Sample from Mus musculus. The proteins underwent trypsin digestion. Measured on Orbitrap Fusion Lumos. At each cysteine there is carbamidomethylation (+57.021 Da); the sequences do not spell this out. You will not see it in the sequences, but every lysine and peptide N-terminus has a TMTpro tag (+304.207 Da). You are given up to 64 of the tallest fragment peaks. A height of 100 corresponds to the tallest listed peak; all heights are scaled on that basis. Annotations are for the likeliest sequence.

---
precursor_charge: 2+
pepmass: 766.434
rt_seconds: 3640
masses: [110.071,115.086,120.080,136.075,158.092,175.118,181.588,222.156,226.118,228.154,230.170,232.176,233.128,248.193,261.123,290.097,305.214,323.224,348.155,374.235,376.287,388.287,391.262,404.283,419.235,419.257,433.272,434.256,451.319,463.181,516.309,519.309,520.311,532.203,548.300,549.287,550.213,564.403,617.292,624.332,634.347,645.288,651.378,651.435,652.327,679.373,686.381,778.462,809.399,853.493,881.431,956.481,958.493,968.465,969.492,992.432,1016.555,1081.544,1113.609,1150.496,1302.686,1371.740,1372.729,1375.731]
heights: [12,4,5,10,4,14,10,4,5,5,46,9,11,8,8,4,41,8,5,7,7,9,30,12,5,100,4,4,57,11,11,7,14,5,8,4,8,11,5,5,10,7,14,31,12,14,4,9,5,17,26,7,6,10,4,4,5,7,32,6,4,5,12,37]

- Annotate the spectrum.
  y1 at 451.319, y2 at 564.403, y3 at 651.435, y5 at 853.493, y6 at 1016.555, y7 at 1113.609, b1 at 419.257, b2 at 516.309, b3 at 679.373, b5 at 881.431, b6 at 968.465, b7 at 1081.544, y7-H2O 2+ at 548.300, a1 at 391.262, a3 at 651.378, internal PY-CO at 233.128, internal PY at 261.123, internal SDS at 290.097, internal PYS at 348.155, internal PYSD at 463.181, internal PYSDS at 550.213, imm(Y) at 136.075, intact tag at 305.214

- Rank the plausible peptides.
  NPYSDSIK
Conf.: 99%

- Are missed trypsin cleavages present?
  Missed cleavages: none.

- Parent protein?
  E3 ubiquitin-protein ligase UBR2 (Ubr2, Q6WKZ8), residues 1295 to 1302.

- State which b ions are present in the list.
  b1, b2, b3, b5, b6 and b7.

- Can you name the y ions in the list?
  y1, y2, y3, y5, y6 and y7.